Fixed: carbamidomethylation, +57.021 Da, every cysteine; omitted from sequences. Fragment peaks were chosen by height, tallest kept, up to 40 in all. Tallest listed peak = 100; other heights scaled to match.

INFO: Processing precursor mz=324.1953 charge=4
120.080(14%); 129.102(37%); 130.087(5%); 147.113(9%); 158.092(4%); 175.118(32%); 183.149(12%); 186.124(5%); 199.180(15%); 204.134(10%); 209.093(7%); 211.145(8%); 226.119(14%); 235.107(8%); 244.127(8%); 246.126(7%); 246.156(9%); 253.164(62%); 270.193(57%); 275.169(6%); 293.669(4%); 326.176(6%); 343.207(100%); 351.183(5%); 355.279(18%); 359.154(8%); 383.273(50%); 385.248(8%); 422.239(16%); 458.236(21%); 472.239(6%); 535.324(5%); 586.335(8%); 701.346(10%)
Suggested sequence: LRLPLDKDPAR
Est. probability: 0.99
Close rivals: none
Formula: C57H100N18O16
Matched intensity: 72%
Bond coverage: 8 of 10
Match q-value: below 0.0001
Assignments:
- 343.207: y3
- 253.164: b2-NH3
- 270.193: b2
- 383.273: b3
- 175.118: y1
- 458.236: y4
- 355.279: a3
- 183.149: internal-LP-CO
- 701.346: y6
- 246.156: y2
- 359.154: internal-DKD
- 211.145: internal-LP
- 244.127: internal-DK
- 586.335: y5
- 326.176: y3-NH3
- 472.239: internal-LDKD
- 351.183: y6²⁺
- 293.669: y5²⁺
- 158.092: y1-NH3

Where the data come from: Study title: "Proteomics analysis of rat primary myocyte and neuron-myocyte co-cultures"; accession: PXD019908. The sample derives from Rattus norvegicus. The proteins had been digested by trypsin. Instrument | Q Exactive.